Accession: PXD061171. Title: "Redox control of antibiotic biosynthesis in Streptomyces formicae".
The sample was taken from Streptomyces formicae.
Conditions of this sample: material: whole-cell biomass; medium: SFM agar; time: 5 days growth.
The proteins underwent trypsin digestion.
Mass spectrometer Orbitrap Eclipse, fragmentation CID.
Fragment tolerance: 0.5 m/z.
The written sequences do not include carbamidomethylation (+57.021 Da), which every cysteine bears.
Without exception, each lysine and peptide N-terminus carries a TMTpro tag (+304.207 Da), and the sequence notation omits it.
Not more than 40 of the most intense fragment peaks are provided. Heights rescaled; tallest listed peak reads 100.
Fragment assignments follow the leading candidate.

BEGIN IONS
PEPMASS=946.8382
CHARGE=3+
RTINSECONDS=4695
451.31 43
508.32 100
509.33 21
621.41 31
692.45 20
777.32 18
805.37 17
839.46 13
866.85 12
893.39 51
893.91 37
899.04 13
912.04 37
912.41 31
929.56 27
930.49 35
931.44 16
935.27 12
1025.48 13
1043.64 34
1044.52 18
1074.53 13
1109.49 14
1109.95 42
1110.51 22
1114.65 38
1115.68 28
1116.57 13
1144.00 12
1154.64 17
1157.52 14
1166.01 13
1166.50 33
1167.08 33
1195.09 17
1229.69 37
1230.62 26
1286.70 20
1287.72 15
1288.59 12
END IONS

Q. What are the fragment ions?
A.
y1+ +K: 451.31
y2+ +G: 508.32
y3+ +L: 621.41
y4+ +A: 692.45
y5+ +M(ox): 839.46
y7+ +GE: 1025.48
y8+ +E: 1154.64
y12++: 777.32
y13++ +G: 805.37
b6+: 930.49
b7+ +L: 1043.64
b8+ +A: 1114.65
b9+ +D: 1229.69
b10+ +G: 1286.70
b19++: 1109.95
b20++ +L: 1166.50
b21++ +G: 1195.09
y2+ M+1: 509.33
b6+ M+1: 931.44
b7+ M+1: 1044.52
b8+ M+1: 1115.68
b9+ M+1: 1230.62
b10+ M+1: 1287.72

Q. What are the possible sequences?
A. VIEGQVLADGPATEEGEM(ox)ALGK
P(correct): 99%

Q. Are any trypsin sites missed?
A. None present.

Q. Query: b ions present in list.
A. b6, b7, b8, b9, b10, b19, b20 and b21.